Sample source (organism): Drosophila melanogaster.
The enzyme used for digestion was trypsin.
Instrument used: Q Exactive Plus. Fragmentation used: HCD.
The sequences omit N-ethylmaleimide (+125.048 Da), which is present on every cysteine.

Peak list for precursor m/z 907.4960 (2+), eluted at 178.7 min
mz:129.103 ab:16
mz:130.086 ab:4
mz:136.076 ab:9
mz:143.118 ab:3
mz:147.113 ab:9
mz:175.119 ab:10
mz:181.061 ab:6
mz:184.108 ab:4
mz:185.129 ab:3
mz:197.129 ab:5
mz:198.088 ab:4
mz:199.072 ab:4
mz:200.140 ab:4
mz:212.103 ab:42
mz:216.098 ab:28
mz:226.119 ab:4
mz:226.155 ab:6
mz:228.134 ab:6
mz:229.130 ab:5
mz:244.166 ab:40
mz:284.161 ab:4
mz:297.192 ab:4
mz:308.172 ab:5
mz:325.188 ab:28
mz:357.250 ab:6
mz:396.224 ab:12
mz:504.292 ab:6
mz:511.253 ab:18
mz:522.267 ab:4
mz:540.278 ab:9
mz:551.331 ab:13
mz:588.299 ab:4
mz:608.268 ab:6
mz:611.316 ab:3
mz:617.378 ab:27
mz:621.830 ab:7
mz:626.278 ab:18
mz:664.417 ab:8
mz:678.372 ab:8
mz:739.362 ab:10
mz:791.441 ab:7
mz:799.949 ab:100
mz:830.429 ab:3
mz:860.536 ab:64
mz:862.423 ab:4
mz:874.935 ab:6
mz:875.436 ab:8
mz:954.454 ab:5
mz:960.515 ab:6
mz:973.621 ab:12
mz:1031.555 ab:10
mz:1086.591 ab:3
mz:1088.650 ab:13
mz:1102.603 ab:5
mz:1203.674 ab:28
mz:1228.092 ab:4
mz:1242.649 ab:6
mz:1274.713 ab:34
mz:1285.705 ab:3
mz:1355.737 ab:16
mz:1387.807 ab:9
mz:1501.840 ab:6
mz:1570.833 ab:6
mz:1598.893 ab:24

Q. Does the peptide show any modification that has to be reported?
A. No, none to report.

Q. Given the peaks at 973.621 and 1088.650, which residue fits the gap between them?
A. The spacing of 115.029 matches aspartate (D), whose residue mass is 115.027.

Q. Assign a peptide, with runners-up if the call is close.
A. SQPNLADDIPVLGHIPK
Est. probability: 99%

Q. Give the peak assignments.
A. y(1)-H2O (129.103), y(1)-NH3 (130.086), y(1) (147.113), int PN-CO (184.108), int LA (185.129), int PV (197.129), b(2)-H2O (198.088), b(2)-NH3 (199.072), int NL-CO (200.140), int PN (212.103), b(2) (216.098), int QP (226.119), y(2)-H2O (226.155), int NL (228.134), y(2) (244.166), int LGH (308.172), int PNL (325.188), y(3) (357.250), int PNLA (396.224), int PVLGH (504.292), int PNLAD (511.253), b(5)-H2O (522.267), b(5) (540.278), y(5) (551.331), b(6) (611.316), int PVLGHI (617.378), int PNLADD (626.278), y(6) (664.417), y(15)-NH3^2 (791.441), y(15)^2 (799.949), y(8) (860.536), b(9) (954.454), y(9) (973.621), y(10) (1088.650), y(11) (1203.674), y(12) (1274.713), y(13) (1387.807), y(14) (1501.840), b(15) (1570.833), y(15) (1598.893)

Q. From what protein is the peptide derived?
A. Receptor mediated endocytosis 8, isoform A (Rme-8, A1Z7S0), residues 2204 to 2220; number of other genes with the same peptide: 1.

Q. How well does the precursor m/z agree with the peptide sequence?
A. Since the calculated m/z is 907.4940, the error works out to +2.2 ppm.

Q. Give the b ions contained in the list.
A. b2, b5, b6, b9 and b15.

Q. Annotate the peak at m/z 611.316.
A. Peak at m/z 611.316, assigned b(6): the first 6 residues (SQPNLA), charge 1+.